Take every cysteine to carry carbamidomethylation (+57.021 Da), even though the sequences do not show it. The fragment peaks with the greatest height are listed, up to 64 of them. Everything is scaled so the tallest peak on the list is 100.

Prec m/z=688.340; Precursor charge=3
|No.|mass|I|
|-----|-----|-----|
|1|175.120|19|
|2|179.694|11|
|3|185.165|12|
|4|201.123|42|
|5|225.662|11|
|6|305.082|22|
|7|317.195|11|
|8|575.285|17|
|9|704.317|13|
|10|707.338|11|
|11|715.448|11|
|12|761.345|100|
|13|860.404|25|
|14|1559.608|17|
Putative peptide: KNDAYLENAAIVGEEEAAR
Confidence: 0.90
Share of listed intensity explained: 57%; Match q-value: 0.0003; Source protein: Amino acid permease/ SLC12A domain-containing protein (SMACR_09625, A0A8S8ZFP5); Residues: 27-45; Taxon: Sordaria macrospora
Labelled peaks:
175.120,y1
317.195,y3
575.285,y5
704.317,y6
761.345,y7
860.404,y8

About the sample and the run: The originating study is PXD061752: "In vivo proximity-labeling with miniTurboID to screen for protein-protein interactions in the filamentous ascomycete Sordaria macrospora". Taxon: Sordaria macrospora. Experimental condition: material: mycelium, biotin affinity-enriched proteins; medium: Biomalt maize medium. Digested with trypsin. Instrument: Q Exactive HF. Where isotope peaks gave a fragment's charge, it was converted to its singly charged m/z.